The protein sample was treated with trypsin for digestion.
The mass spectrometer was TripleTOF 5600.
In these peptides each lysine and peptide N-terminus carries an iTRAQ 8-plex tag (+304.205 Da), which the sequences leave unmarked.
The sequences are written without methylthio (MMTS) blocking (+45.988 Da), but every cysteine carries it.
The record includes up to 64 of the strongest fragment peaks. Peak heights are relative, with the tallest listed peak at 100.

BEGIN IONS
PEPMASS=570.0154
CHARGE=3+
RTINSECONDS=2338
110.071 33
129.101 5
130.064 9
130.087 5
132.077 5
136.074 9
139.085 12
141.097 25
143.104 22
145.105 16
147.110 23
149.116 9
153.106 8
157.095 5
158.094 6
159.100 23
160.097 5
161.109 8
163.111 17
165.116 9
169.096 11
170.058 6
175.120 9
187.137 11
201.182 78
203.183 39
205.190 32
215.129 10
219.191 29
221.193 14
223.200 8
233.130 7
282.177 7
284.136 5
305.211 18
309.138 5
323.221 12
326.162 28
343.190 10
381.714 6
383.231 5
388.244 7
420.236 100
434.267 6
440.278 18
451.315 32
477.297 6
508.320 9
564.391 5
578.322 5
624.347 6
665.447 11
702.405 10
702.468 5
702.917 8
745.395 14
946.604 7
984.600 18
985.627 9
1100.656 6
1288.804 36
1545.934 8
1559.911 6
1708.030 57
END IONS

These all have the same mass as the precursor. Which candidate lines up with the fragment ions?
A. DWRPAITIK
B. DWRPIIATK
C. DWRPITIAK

A
A count of matched b and y ions gives 6 for A, 4 for B and 4 for C.

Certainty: 0.98
Labelled peaks: 282.177 = internal PAI, 305.211 = intact tag, 381.714 = b3++, 420.236 = b1+, 451.315 = y1+, 564.391 = y2+, 578.322 = a2+, 665.447 = y3+, 745.395 = b3-NH3+, 946.604 = y6+, 1288.804 = y8+, 1708.030 = precursor+